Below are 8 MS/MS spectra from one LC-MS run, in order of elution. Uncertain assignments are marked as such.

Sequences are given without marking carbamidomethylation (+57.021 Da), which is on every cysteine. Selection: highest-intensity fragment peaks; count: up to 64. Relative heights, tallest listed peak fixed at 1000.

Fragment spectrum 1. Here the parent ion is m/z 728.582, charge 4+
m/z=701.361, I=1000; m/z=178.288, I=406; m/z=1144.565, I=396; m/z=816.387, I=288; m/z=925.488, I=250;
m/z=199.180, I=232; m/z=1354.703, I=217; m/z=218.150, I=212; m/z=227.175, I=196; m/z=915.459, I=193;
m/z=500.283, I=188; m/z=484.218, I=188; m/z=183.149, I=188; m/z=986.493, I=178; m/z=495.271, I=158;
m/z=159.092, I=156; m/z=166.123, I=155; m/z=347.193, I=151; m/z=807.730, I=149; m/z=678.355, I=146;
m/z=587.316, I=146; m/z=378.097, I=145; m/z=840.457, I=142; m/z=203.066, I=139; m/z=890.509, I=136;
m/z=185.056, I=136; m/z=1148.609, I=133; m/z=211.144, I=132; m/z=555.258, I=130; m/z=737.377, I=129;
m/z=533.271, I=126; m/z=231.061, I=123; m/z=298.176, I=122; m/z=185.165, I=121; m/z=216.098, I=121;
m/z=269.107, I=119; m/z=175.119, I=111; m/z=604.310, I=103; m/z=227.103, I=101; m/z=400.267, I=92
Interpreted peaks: 218.150: y2, 347.193: y3, 533.271: y4, 604.310: y5, 701.361: y6, 816.387: y7, 915.459: y8, 986.493: y9, 1144.565: y11, 1354.703: y13, 231.061: b2, 378.097: b3, 737.377: y14-H2O++, 203.066: a2, 183.149: int PL-CO, 211.144: int PL, 216.098: int NT, 269.107: int MH, 298.176: int PLS, 484.218: int PAWE, 495.271: int HPFI, 555.258: int PAWEA, 159.092: imm W
Proposed peptide: DDM(ox)NTSDMHPFIHPLSAAVDPAWEAK
Estimated confidence: favoured, 75%
Also possible: DDMNTSDM(ox)HPFIHPLSAAVDPAWEAK - outside chance, 10%
Too few site-determining ions to place the modification firmly.
Source protein: Respiratory nitrate reductase 1 alpha chain (narG, P09152); Organism: Escherichia coli

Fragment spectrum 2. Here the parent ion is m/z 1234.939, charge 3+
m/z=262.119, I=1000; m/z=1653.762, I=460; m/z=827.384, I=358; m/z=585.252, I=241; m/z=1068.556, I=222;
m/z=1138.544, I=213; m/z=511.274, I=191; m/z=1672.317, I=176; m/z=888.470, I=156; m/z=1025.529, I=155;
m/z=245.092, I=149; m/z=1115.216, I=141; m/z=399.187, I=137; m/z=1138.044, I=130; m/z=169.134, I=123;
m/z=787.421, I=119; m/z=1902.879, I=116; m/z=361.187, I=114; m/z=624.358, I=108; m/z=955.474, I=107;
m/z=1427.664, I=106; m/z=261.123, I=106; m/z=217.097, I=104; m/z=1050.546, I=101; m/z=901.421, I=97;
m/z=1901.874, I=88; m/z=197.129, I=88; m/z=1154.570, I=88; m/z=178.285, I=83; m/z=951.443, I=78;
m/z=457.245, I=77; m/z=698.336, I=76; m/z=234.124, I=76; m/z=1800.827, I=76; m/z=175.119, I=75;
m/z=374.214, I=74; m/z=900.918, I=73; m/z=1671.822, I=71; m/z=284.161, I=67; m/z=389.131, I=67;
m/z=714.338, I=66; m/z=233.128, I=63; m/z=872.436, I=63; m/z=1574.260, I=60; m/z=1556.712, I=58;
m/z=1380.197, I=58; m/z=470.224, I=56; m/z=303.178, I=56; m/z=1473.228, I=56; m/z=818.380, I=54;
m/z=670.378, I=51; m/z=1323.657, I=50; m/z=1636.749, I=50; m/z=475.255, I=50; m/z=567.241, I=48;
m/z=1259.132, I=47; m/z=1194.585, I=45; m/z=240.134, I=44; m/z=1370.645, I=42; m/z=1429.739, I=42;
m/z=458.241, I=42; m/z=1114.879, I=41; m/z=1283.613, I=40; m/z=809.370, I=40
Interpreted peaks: 175.119: y1, 303.178: y2, 374.214: y3, 511.274: y4, 624.358: y5, 787.421: y6, 888.470: y7, 1025.529: y8, 1154.570: y9, 1283.613: y10, 1370.645: y11, 1427.664: y12, 714.338: y12++, 1556.712: y13, 1653.762: y14, 827.384: y14++, 1800.827: y15, 900.918: y15++, 1901.874: y16, 951.443: y16++, 1138.044: y19++, 1194.585: y20++, 1671.822: y29++, 1114.879: y29+++, 262.119: b2, 361.187: b3, 458.241: b4, 1636.749: y14-NH3, 818.380: y14-H2O++, 245.092: b2-NH3, 234.124: a2, 169.134: int VP-CO, 197.129: int VP, 233.128: int PY-CO, 261.123: int PY, 284.161: int PVS, 389.131: int SDAD, 399.187: int PVSD, 470.224: int PVSDA, 475.255: int PYIT, 585.252: int PVSDAD, 901.421: y15++ 13C, 1115.216: y29+++ 13C, 1138.544: y19++ 13C, 1672.317: y29++ 13C, 1902.879: y16 13C
Proposed peptide: FNVPVSDADIEKLPYITFPEGSEEHTYLHAQR
Estimated confidence: secure, 99%
Formula: C168H248N42O53; Source protein: Pyruvate dehydrogenase E1 component (aceE, P0AFG9); Organism: Escherichia coli

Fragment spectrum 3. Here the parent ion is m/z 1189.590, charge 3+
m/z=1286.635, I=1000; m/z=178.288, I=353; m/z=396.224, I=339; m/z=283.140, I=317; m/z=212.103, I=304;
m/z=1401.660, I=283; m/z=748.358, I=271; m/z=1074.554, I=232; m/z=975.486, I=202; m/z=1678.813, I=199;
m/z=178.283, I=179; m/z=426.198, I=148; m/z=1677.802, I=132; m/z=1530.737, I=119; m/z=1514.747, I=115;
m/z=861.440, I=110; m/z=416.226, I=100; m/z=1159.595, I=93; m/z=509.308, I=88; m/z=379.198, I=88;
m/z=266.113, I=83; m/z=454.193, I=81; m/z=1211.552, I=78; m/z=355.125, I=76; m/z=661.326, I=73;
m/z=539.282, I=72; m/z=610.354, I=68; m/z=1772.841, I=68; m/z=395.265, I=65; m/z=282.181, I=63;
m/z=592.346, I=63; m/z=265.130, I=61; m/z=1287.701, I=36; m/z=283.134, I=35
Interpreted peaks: 416.226: y4, 661.326: y7, 748.358: y8, 861.440: y9, 975.486: y10, 1074.554: y11, 1286.635: y13, 1401.660: y14, 1514.747: y15, 1677.802: y16, 212.103: b2, 283.140: b3, 396.224: b4, 509.308: b5, 610.354: b6, 1159.595: b10, 265.130: b3-H2O, 266.113: b3-NH3, 379.198: b4-NH3, 592.346: b6-H2O, 282.181: int PAL, 395.265: int PALI, 426.198: int PDVN, 539.282: int PDVNI, 1678.813: y16 13C
Proposed peptide: NPALITMFDRPTFSAGAVYIDPDVNISGTSPSGR
Estimated confidence: probable, 90%
Formula: C157H244N42O51S; Source protein: Long-chain fatty acid transport protein (fadL, Q8XCN6); Organism: Escherichia coli

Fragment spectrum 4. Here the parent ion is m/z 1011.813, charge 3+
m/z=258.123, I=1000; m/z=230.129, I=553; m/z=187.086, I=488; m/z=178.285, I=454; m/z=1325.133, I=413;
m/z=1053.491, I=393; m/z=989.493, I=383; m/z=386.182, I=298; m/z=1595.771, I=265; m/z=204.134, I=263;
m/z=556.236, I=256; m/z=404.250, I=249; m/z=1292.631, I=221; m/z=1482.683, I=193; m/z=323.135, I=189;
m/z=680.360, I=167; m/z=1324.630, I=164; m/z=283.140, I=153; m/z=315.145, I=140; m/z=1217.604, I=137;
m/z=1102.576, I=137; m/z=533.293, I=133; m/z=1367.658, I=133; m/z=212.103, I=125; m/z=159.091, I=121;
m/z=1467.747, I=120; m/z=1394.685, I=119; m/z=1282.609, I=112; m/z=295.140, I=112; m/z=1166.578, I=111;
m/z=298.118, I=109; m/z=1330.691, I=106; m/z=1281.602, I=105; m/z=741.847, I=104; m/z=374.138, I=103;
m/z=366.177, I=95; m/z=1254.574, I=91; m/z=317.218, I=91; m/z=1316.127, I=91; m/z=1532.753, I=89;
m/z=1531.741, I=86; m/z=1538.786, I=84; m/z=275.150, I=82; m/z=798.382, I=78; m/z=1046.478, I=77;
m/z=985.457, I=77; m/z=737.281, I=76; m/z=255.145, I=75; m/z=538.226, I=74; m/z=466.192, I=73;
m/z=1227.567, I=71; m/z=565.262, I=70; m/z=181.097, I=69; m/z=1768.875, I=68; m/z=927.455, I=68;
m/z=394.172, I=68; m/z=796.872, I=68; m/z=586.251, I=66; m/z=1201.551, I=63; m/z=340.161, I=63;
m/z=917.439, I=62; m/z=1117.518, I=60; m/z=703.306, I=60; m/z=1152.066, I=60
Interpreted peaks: 204.134: y2, 317.218: y3, 404.250: y4, 533.293: y5, 680.360: y6, 1053.491: y9, 1166.578: y10, 1281.602: y11, 1394.685: y12, 1531.741: y13, 1324.630: y25++, 258.123: b2, 386.182: b3, 989.493: y9-CH4SO, 1102.576: y10-CH4SO, 1217.604: y11-CH4SO, 1330.691: y12-CH4SO, 1467.747: y13-CH4SO, 1538.786: y14-CH4SO, 1768.875: y16-CH4SO, 1292.631: y25-CH4SO++, 1316.127: y25-NH3++, 230.129: a2, 212.103: int PGG, 283.140: int QPG, 340.161: int QPGG, 366.177: int HLD, 374.138: int PM(ox)E, 737.281: int PM(ox)EFES, 159.091: imm W, 1282.609: y11 13C, 1325.133: y25++ 13C, 1532.753: y13 13C
Proposed peptide: AWQPGGAGTDFLTEAHLDLPM(ox)EFESIGK
Estimated confidence: probable, 90%
Formula: C136H201N33O44S; Source protein: NADH-quinone oxidoreductase subunit F (nuoF, P31979); Organism: Escherichia coli

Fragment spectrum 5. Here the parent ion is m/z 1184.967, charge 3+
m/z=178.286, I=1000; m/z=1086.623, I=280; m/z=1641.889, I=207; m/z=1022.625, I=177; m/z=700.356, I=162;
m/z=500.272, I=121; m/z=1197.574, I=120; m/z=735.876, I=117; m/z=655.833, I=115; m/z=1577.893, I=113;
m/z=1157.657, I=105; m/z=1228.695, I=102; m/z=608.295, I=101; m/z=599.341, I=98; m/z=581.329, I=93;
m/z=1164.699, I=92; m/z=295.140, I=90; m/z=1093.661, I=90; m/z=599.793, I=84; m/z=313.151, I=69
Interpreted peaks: 1086.623: y9, 1157.657: y10, 1228.695: y11, 1641.889: y16, 500.272: b5, 599.341: b6, 1022.625: y9-CH4SO, 1093.661: y10-CH4SO, 1164.699: y11-CH4SO, 1577.893: y16-CH4SO, 581.329: b6-H2O, 1197.574: b12-H2O, 313.151: int GASP
Proposed peptide: LGTEVVSDQQGTIAALLGASPGASTAAPIM(ox)LNLLEK
Estimated confidence: uncertain, 60%

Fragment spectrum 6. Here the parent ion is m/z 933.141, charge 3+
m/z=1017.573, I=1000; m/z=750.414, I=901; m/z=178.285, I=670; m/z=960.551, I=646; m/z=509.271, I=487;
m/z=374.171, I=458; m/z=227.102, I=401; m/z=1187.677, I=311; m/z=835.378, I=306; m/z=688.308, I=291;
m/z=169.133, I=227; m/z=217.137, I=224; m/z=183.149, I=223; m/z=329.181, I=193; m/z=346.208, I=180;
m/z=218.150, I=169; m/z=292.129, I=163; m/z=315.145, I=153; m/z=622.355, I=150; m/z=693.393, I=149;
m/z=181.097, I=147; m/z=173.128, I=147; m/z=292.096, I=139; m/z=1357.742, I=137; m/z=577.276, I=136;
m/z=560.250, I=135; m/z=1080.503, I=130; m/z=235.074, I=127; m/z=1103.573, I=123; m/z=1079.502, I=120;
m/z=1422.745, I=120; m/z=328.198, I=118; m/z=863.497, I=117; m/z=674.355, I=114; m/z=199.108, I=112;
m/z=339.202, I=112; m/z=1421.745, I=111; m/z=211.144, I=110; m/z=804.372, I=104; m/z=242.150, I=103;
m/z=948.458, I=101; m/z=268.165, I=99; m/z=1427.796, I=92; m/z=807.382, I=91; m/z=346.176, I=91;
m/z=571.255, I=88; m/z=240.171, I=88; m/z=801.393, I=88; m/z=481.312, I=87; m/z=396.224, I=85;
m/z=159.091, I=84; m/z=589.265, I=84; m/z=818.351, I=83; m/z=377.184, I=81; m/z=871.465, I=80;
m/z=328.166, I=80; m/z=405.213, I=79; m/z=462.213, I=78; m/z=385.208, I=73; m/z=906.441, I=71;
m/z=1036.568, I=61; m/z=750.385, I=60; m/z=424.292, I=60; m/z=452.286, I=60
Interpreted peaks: 218.150: y2, 346.208: y3, 509.271: y4, 622.355: y5, 693.393: y6, 750.414: y7, 863.497: y8, 960.551: y9, 1017.573: y10, 1187.677: y12, 1421.745: y14, 804.372: b6, 1079.502: b8, 328.198: y3-H2O, 329.181: y3-NH3, 1357.742: y14-CH4SO, 217.137: a2, 181.097: int PT-H2O, 183.149: int PI-CO, 199.108: int PT, 211.144: int PI, 227.102: int PE, 235.074: int SM(ox), 242.150: int IGA, 268.165: int LGP, 292.096: int SM(ox)G, 292.129: int YQ, 315.145: int WQ, 328.166: int FPT-H2O, 339.202: int PIGA, 346.176: int FPT, 374.171: int PEF, 385.208: int PTVS, 405.213: int IYQ, 452.286: int PIGAI, 462.213: int FWQ, 560.250: int PEFW, 589.265: int PTVSM(ox)G, 688.308: int PEFWQ, 835.378: int PEFWQF, 159.091: imm W, 1080.503: b8 13C, 1422.745: y14 13C
Proposed peptide: LMPEFWQFPTVSM(ox)GLGPIGAIYQAK
Estimated confidence: secure, 98%
Formula: C132H197N29O34S2; Source protein: Pyruvate dehydrogenase E1 component (aceE, P0AFG9); Organism: Escherichia coli

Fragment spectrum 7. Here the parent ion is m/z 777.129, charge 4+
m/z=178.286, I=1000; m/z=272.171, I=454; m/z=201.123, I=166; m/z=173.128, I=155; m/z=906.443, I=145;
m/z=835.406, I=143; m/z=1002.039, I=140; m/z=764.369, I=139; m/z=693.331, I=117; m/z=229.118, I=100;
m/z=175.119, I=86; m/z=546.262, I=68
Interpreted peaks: 175.119: y1, 546.262: y5, 693.331: y6, 764.369: y7, 835.406: y8, 906.443: y9, 229.118: b2, 201.123: a2
Proposed peptide: VEIDPSLLEDDKEM(ox)LEDLVAAAFNDAAR
Estimated confidence: probable, 90%
Formula: C133H213N33O50S; Source protein: Nucleoid-associated protein YbaB (ybaB, P0A8B7); Organism: Escherichia coli

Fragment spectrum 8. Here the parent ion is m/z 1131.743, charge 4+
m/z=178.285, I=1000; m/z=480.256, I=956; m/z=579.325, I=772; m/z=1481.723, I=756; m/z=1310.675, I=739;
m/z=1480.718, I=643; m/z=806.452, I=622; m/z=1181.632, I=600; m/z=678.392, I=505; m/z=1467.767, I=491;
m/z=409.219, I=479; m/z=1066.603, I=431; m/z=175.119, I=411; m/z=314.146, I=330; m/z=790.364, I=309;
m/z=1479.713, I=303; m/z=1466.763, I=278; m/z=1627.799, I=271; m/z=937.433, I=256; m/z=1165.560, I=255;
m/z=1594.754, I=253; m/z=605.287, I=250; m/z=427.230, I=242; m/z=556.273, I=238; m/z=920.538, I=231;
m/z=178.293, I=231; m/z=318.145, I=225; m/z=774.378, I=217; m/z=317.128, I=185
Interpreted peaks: 175.119: y1, 409.219: y3, 480.256: y4, 579.325: y5, 678.392: y6, 806.452: y7, 1066.603: y9, 1181.632: y10, 1310.675: y11, 1466.763: y13, 314.146: b3, 427.230: b4, 556.273: b5, 774.378: b7, 317.128: int CGV, 1467.767: y13 13C
Proposed peptide: ANQLEFAGDEM(ox)EEGM(ox)NYYDEESLSLCGVEDFLQVVAAYR
Estimated confidence: probable, 90%
Formula: C194H287N47O72S3; Source protein: UPF0231 protein YacL (yacL, P0A8E6); Organism: Escherichia coli

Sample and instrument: The specimen is from Escherichia coli. Recorded for this sample: run type: fraction series; strain: K12; material: affinity pull-down eluate from cell lysate; genotype: SPA-tagged yacL; treatment: anti-FLAG pull-down, bait YacL; extract: sulfo-SDA crosslinked tryptic peptides, peptide size exclusion fraction; fraction: SEC fraction 06. The digesting enzyme was trypsin. Mass spectrometer: Orbitrap Fusion Lumos.